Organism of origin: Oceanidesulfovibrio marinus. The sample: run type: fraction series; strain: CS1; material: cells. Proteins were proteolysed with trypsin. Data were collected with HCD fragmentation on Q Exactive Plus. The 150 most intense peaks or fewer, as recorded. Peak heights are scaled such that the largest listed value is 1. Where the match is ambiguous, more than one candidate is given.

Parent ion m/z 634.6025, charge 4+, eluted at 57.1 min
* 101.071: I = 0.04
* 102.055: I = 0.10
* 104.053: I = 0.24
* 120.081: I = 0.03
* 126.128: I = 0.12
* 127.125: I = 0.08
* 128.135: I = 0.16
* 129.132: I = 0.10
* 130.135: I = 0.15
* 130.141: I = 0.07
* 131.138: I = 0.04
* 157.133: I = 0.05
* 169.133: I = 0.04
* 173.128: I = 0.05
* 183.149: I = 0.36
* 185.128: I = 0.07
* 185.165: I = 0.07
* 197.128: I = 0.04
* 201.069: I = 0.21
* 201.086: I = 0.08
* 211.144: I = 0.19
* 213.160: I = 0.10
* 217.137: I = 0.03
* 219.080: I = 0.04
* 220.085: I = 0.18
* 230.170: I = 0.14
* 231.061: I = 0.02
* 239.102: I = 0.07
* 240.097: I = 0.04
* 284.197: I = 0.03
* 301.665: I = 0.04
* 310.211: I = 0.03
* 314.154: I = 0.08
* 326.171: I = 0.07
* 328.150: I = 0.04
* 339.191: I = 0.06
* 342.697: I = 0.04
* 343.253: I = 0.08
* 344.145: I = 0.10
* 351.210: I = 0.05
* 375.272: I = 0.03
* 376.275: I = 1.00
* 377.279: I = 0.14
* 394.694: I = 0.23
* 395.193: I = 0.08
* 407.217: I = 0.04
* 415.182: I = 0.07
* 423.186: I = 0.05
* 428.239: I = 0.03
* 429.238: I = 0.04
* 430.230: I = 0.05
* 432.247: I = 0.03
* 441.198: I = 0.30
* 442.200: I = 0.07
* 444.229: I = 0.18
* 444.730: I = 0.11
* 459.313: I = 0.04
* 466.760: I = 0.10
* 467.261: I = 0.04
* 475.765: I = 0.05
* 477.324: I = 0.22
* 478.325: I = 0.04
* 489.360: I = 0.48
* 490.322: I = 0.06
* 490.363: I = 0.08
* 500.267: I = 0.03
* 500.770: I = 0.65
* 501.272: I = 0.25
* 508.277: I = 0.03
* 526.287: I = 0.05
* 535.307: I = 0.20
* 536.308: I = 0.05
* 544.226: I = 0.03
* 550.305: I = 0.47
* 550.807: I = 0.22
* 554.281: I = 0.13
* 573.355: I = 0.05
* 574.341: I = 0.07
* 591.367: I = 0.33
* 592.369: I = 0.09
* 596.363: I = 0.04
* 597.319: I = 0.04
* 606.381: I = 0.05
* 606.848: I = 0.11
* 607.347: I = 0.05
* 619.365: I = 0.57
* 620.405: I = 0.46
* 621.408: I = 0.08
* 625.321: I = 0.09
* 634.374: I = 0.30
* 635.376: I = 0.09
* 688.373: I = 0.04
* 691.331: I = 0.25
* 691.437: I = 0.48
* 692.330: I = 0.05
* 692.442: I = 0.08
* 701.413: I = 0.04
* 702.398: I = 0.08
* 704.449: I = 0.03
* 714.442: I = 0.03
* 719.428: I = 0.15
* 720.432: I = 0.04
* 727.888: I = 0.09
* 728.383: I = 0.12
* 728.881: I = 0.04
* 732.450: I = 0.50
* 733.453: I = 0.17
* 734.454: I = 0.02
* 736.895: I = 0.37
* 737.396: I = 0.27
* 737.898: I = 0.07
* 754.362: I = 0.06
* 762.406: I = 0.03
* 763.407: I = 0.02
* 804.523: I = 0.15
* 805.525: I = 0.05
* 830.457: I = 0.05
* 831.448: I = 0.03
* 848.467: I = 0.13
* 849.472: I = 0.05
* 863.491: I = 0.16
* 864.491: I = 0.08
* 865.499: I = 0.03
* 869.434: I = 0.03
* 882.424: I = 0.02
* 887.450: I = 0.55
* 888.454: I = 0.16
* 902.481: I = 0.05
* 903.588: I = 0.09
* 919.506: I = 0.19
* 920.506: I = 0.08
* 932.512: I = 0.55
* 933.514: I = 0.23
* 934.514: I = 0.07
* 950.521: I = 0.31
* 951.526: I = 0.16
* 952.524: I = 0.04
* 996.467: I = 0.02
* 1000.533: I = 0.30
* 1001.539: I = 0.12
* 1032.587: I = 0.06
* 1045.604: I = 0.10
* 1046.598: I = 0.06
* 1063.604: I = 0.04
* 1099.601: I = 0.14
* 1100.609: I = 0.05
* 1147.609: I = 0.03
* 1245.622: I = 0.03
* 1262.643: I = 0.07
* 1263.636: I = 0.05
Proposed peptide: [+229.1629]-LFEIMSIPLN[+0.9840]DIAEQNTK[+229.1629] 0.95
Molecular formula: C108[13C]8H189N23[15N]2O35S | Theoretical neutral mass: 2534.3708 Da | Matched intensity: 55% | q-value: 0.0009 | Source protein: Glycine betaine/L-proline ABC transporter substrate-binding protein ProX (proX, A0A6P1ZF96) | Protein positions: 288-305 | Organism: Oceanidesulfovibrio marinus
Fragment annotation:
101.071: imm. Q
102.055: imm. E
104.053: imm. M
120.081: imm. F
126.128: tag reporter
127.125: tag reporter
128.135: tag reporter
129.132: tag reporter
130.135: tag reporter
130.141: tag reporter
131.138: tag reporter
157.133: IA-CO internal
183.149: IP-CO internal
185.128: IA internal
201.069: MS-H2O internal
201.086: AE internal
211.144: IP internal
219.080: MS internal
230.170: tag ion
231.061: N[+0.9840]D internal
326.171: PLN[+0.9840] internal
343.253: b1
344.145: LN[+0.9840]D internal
351.210: y4-H2O++
376.275: y1
377.279: y1 iso1
415.182: N[+0.9840]DIA internal
441.198: PLN[+0.9840]D internal
442.200: PLN[+0.9840]D internal iso1
459.313: y2-H2O
477.324: y2
478.325: y2 iso1
490.322: b2
554.281: PLN[+0.9840]DI internal
573.355: y3-H2O
574.341: y3-NH3
591.367: y3
592.369: y3 iso1
619.365: b3
625.321: PLN[+0.9840]DIA internal
688.373: y10++
701.413: y4-H2O
702.398: y4-NH3
714.442: b4-H2O
719.428: y4
720.432: y4 iso1
727.888: y11-H2O++
728.383: y11-NH3++
728.881: y11-NH3++ iso1
732.450: b4
733.453: b4 iso1
734.454: b4 iso2
736.895: y11++
737.396: y11++ iso1
737.898: y11++ iso2
830.457: y5-H2O
831.448: y5-NH3
848.467: y5
849.472: y5 iso1
863.491: b5
864.491: b5 iso1
865.499: b5 iso2
919.506: y6
920.506: y6 iso1
932.512: b6-H2O
933.514: b6-H2O iso1
934.514: b6-H2O iso2
950.521: b6
951.526: b6 iso1
952.524: b6 iso2
1032.587: y7
1045.604: b7-H2O
1046.598: b7-H2O iso1
1063.604: b7
1147.609: y8
1245.622: y9-NH3
1262.643: y9
1263.636: y9 iso1